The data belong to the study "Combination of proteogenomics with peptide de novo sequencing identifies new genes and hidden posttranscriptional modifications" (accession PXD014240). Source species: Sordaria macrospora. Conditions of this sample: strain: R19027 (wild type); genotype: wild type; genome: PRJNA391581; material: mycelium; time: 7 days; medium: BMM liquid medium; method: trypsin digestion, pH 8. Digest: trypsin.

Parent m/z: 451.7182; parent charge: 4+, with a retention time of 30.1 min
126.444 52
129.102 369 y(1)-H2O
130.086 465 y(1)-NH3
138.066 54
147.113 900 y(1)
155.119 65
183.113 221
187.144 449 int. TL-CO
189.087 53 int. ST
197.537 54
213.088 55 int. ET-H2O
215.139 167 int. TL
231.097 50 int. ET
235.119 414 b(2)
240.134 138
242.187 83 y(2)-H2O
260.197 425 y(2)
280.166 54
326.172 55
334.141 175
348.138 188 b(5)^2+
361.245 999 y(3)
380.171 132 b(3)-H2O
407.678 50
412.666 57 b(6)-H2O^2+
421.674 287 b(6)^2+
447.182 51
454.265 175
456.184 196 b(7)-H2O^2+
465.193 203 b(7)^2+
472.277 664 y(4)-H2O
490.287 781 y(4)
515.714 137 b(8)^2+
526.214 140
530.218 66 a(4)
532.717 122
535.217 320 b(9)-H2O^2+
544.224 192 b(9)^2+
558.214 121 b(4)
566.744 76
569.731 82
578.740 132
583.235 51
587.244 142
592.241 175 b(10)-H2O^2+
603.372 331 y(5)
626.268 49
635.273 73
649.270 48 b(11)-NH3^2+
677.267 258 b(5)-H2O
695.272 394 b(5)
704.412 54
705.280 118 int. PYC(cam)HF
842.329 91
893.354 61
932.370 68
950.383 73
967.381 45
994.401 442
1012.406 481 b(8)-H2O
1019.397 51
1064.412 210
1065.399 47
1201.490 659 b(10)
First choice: HPYC(cam)HFSTGNLETLK
Confidence: firm
Modifications: carbamidomethylation on C4; Theoretical neutral mass: 1802.8410 Da; Precursor error: +1.5 ppm; Matched intensity: 76%; Protein match: Uncharacterized protein (SMACR_12071, A0A8S8ZY69); Location: 391-405; Protein's organism: Sordaria macrospora; Measured neutral mass: 1802.844 Da